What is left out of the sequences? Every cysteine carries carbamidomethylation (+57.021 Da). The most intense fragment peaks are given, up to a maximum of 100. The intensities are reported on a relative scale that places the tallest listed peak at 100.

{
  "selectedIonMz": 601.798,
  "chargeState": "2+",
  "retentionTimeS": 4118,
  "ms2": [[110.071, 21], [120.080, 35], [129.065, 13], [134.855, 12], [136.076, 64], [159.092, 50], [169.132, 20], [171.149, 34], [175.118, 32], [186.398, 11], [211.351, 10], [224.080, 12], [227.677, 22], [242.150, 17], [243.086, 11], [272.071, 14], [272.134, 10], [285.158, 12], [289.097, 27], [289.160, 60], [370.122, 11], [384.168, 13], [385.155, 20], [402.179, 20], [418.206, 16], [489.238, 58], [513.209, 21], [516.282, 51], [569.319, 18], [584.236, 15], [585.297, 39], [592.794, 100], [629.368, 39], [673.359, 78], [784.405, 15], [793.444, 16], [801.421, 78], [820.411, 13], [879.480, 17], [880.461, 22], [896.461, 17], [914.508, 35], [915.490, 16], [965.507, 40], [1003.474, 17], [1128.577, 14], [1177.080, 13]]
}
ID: QCIQAIAENR
Reliability: 0.99
Runners-up: -
Formula: C48H83N17O17S
Explained intensity: 50%
Bonds covered: 7 of 9
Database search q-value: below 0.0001
Protein: Lactotransferrin (LTF, P02788)
Species: Homo sapiens
Peaks accounted for: [(175.12, "y1"), (242.15, "int IQ"), (272.07, "b2-NH3"), (272.13, "y2-NH3"), (289.10, "b2"), (289.16, "y2"), (384.17, "b3-H2O"), (385.16, "b3-NH3"), (402.18, "b3"), (418.21, "y3"), (489.24, "y4"), (513.21, "b4-NH3"), (585.30, "y5-NH3"), (592.79, "parent-H2O++"), (673.36, "y6"), (784.41, "y7-NH3"), (801.42, "y7"), (914.51, "y8")]

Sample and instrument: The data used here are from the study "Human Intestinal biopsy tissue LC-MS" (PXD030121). Species sampled: Homo sapiens. Conditions of this sample: material: colon biopsy tissue; clinical group: severe ulcerative colitis; treatment: none (no infliximab history). Enzyme used for proteolysis: trypsin. The peptide ions were fragmented by HCD; the mass spectrometer was Orbitrap Exploris 480.